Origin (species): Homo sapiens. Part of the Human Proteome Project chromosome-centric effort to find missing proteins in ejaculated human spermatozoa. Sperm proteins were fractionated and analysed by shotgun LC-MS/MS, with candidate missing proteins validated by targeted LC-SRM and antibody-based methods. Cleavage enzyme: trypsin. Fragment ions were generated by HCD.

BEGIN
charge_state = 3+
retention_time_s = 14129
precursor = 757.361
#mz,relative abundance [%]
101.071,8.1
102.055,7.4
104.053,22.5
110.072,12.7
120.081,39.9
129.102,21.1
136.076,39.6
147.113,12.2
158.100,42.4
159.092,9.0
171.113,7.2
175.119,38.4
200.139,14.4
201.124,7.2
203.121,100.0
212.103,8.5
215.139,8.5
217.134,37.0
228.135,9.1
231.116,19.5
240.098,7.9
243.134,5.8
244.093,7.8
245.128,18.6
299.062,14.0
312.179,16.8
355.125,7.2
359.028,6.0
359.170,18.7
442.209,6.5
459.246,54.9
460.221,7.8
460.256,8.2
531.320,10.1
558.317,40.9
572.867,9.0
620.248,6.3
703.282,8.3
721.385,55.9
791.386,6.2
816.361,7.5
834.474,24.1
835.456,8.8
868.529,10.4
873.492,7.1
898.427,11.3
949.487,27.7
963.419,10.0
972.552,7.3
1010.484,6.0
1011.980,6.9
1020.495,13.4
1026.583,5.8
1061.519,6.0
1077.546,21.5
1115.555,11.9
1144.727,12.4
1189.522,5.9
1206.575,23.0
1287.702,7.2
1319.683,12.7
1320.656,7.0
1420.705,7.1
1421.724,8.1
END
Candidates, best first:
  MVPFNTC[Carbamidomethyl]TLEQDLYVFHR, high
Elemental formula: C102H152N26O29S2; Explained intensity: 69%; Source protein: Cilia- and flagella-associated protein 61 (CFAP61, Q8NHU2); Residues: 440-457; Species: Homo sapiens; Residues the ladder does not order: M1-V2, P3-F4, N5-C7
Labelled peaks:
| m/z | ion |
|---|---|
| 101.071 | Q immonium |
| 102.055 | E immonium |
| 104.053 | M immonium |
| 110.072 | H immonium |
| 120.081 | F immonium |
| 136.076 | Y immonium |
| 175.119 | y1 |
| 203.121 | a2 |
| 215.139 | internal TL |
| 217.134 | internal PF-CO |
| 231.116 | b2 |
| 243.134 | internal LE |
| 244.093 | internal QD |
| 245.128 | internal PF |
| 312.179 | y2 |
| 359.170 | internal PFN |
| 459.246 | y3 |
| 460.221 | internal PFNT |
| 558.317 | y4 |
| 620.248 | internal PFNTC[Carbamidomethyl] |
| 721.385 | y5 |
| 834.474 | y6 |
| 898.427 | y14^2+ |
| 949.487 | y7 |
| 1011.980 | y16-NH3^2+ |
| 1020.495 | y16^2+ |
| 1061.519 | y17-NH3^2+ |
| 1077.546 | y8 |
| 1206.575 | y9 |
| 1319.683 | y10 |
| 1420.705 | y11 |